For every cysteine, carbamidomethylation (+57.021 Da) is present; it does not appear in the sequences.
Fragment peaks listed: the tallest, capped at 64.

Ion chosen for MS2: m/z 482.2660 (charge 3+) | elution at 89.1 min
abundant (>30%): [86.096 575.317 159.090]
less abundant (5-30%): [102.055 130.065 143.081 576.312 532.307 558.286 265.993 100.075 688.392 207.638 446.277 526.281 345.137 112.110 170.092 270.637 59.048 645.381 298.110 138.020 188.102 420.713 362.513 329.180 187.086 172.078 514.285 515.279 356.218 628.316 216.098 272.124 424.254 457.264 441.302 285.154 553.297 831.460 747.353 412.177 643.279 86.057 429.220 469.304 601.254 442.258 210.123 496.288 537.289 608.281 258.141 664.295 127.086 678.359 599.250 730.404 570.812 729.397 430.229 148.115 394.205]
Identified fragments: 86.096 is Imm-L/I, 102.055 is Imm-E, 159.090 is Imm-W, 188.102 is a2, 216.098 is b2, 329.180 is b3, 356.218 is internal LIE, 424.254 is b4-H2O, 442.258 is b4, 446.277 is y3, 457.264 is internal TLIE, 553.297 is b5-H2O, 558.286 is y4-NH3, 575.317 is y4, 688.392 is y5
Peptide matches:
1. NTLIEWLEKQK[Carbamyl] [low, 45%]
2. NTLIEWLEK[Carbamyl]QK [low, 45%]
Too few site-determining ions to place the modification firmly.

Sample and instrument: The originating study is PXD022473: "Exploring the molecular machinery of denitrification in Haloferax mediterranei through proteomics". This sample is of Haloferax mediterranei ATCC 33500 origin. Sample details: strain: R-4 (ATCC 33500); material: membrane fraction (detergent micelles); genotype: wild type; treatment: anaerobic with 50 mM nitrate (denitrifying); time: 6 days anaerobic incubation; medium: 20% salt water with 0.5% yeast extract; extract: Triton X-100 solubilised membrane proteins; method: reversed-phase peptide LC, positive ESI QTOF, Auto MS/MS. Digestion protease: trypsin. Spectra were acquired by CID fragmentation.